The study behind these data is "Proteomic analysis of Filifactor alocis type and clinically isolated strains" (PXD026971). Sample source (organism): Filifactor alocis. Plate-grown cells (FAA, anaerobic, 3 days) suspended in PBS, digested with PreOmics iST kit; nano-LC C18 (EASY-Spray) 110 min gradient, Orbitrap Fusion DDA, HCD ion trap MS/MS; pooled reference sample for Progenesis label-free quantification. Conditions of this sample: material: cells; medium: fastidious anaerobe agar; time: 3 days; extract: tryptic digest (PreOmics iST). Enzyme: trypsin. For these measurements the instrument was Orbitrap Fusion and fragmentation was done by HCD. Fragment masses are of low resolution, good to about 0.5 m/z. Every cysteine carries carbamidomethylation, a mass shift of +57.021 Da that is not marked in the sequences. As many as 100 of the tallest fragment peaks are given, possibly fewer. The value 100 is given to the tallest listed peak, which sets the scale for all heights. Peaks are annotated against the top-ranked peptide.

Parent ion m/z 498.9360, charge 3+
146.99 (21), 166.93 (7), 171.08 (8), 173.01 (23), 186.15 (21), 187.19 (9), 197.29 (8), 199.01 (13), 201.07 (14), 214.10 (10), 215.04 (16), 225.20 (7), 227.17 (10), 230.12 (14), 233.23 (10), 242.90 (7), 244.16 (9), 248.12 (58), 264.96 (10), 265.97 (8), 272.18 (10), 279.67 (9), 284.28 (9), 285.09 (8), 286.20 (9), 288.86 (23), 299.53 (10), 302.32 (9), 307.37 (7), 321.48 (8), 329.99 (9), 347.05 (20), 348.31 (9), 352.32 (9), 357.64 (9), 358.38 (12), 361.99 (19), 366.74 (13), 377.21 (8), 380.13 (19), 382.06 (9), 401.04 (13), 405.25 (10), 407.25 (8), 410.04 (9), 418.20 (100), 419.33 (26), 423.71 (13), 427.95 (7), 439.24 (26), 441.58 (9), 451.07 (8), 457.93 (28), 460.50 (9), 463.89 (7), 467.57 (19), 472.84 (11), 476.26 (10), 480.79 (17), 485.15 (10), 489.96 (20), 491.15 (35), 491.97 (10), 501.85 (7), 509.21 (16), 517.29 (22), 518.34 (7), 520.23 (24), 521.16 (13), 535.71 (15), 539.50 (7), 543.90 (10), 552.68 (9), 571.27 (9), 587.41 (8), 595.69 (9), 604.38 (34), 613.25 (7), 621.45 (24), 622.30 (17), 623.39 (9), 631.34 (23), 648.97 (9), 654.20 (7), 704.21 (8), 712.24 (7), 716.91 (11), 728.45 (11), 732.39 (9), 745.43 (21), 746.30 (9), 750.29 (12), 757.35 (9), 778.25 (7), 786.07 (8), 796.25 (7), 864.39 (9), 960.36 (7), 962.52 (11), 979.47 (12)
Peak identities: 146.99 -> y(1) +K; 248.12 -> y(2) +T; 418.20 -> y(4) +AV; 517.29 -> y(5) +V; 631.34 -> y(6) +N; 745.43 -> y(7) +N; 380.13 -> b(3) +EIH; 509.21 -> b(4) +E; 750.29 -> b(6) +LQ; 864.39 -> b(7) +N; 489.96 -> b(8)++ +N; 539.50 -> b(9)++ +V; 230.12 -> y(2)-H2O; 491.15 -> b(4)-H2O; 960.36 -> b(8)-H2O; 419.33 -> y(4) isotope; 491.97 -> b(4)-H2O isotope; 518.34 -> y(5) isotope; 746.30 -> y(7) isotope
Likeliest peptide: EIHELQNNVAVTK
Chance of being right: 99%
Formula: C64H107N19O22; Error: +1.6 ppm; Intensity explained: 32%; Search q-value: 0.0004; Observed mass: 1493.786 Da; Order taken from the database: E1-H3, L5-Q6, A10-V11